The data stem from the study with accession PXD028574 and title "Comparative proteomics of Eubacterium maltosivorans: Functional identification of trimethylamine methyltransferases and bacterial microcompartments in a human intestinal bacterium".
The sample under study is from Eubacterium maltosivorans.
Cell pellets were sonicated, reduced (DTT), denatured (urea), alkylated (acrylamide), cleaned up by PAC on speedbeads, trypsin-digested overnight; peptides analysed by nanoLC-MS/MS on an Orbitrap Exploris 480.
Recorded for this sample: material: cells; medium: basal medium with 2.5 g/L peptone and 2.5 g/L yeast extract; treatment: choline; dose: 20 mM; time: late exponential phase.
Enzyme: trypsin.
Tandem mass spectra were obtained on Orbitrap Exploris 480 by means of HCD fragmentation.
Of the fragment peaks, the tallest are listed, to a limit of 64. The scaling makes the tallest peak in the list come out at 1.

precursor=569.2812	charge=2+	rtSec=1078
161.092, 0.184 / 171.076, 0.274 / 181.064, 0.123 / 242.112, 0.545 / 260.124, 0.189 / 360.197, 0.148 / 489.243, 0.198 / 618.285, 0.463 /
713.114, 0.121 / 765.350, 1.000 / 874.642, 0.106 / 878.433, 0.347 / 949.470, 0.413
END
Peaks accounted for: 765.350 = y6, 242.112 = b3-H2O, 618.285 = y5, 949.470 = y8, 878.433 = y7, 171.076 = b2-H2O, 489.243 = y4, 260.124 = b3, 161.092 = a2, 360.197 = y3
Peptide: STALFEEANR
Match probability: 99%
Alternative assignments: none close
PTMs: none | Precursor error: +1.4 ppm | Matched intensity: 91% | Cleavages seen: 6 of 9 | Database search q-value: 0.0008 | Residues whose order the peaks leave open: S1-T2, A8-R10